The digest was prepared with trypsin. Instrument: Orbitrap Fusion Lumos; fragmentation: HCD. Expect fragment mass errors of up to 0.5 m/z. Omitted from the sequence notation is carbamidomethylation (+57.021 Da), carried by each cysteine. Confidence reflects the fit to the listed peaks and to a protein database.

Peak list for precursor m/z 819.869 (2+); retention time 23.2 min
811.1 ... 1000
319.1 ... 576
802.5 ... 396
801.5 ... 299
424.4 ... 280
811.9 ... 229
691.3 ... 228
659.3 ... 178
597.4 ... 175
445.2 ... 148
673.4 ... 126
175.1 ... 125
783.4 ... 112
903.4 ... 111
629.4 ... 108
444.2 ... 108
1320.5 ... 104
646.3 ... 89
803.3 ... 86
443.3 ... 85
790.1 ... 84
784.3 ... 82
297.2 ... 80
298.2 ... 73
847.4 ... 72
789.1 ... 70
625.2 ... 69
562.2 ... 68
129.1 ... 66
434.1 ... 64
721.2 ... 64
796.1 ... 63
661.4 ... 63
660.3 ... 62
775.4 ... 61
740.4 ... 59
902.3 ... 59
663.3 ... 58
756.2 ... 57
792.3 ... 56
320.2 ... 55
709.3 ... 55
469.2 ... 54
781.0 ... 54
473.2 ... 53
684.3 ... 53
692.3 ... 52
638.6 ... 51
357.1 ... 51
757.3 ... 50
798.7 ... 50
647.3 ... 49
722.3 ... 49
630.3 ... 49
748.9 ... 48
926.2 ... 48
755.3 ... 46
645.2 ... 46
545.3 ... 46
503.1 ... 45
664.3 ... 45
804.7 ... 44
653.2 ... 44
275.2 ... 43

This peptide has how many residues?
It contains 16 residues.

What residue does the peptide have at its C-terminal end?
R, that is, arginine.

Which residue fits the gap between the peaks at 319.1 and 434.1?
The step is 115.0; aspartate (D) has residue mass 115.0 and matches it.

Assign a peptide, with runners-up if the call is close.
#1 AASSESSGDREKDSGR (prob. 99%)

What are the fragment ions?
y1 at 175.1; y3 at 319.1; y4 at 434.1; y5 at 562.2; y11++ at 597.4; b8-H2O at 659.3; b8-H2O isotope at 660.3; y6-H2O at 673.4; y6 at 691.3; y6 isotope at 692.3; y14++ at 748.9; b9 at 792.3; p-H2O++ at 811.1; y7 at 847.4; b13 at 1320.5